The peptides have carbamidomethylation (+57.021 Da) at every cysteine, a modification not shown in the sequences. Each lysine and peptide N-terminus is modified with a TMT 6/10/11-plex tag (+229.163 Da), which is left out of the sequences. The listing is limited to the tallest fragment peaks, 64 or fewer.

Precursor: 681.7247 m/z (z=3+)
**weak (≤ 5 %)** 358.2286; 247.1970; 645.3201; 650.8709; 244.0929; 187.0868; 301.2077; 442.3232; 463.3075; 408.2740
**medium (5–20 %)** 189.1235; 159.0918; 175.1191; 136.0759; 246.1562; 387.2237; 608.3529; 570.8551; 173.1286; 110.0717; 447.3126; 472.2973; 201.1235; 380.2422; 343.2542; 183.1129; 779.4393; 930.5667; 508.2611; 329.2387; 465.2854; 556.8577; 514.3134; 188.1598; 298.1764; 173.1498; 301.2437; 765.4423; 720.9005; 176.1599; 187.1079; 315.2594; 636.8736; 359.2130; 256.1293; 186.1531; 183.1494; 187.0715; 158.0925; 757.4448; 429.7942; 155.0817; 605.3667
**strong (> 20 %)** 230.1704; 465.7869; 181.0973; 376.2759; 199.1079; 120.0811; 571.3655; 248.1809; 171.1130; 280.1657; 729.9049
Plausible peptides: {"VEKDPLCTGVVPTVA": "99%"}
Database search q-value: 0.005
Observed mass: 2042.152 Da
Order taken from the database: E2-K3, T8-G9, P12-T13, V14-A15
Peak identities:
ion	m/z
y2-H2O	171.1130
y2	189.1235
tag ion	230.1704
internal VPT-H2O	280.1657
internal VPT	298.1764
a1	301.2437
b1	329.2387
y4	387.2237
b3 2+	408.2740
b4 2+	465.7869
b5 2+	514.3134
b6 2+	570.8551
b7 2+	650.8709
b9-H2O 2+	720.9005
b9 2+	729.9049
b10 2+	779.4393
b4	930.5667

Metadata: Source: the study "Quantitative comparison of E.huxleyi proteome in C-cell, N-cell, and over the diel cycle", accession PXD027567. Biological source: Emiliania huxleyi. Digestion enzyme: trypsin. Run on Q Exactive HF, fragmented with HCD.